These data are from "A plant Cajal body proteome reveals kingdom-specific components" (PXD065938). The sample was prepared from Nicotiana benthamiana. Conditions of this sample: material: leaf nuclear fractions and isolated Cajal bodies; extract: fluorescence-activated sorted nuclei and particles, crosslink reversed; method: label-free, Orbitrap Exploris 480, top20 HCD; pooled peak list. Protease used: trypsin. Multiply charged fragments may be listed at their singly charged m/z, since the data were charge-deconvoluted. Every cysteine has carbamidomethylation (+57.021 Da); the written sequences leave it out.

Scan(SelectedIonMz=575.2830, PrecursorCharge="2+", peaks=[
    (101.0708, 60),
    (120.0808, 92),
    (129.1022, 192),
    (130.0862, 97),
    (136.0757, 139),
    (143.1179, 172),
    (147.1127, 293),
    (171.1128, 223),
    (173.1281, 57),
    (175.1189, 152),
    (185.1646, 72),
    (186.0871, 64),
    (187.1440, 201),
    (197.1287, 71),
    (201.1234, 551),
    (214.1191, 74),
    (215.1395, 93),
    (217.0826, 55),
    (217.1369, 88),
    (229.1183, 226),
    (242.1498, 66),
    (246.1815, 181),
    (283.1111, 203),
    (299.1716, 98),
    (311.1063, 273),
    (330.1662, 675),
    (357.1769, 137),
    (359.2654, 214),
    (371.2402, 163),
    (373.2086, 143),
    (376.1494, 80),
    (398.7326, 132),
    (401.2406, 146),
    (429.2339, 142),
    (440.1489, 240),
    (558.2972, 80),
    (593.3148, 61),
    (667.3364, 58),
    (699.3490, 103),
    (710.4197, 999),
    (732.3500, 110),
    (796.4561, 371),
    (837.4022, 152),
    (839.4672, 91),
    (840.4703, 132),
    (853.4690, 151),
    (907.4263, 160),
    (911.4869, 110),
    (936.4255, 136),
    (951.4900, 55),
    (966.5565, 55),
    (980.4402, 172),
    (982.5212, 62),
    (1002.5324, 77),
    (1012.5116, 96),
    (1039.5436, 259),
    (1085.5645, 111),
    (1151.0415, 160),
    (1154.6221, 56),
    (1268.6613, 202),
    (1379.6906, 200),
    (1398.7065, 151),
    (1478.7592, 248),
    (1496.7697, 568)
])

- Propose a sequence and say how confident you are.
  1. M(+15.99)YEPLEPVR | 99%

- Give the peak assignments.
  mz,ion
710.4197,y6
311.1063,b2
440.1489,b3
283.1111,a2
371.2402,y3
175.1189,y1
136.0757,Y immonium
839.4672,y7
376.1494,b3-CH4SO
1002.5324,y8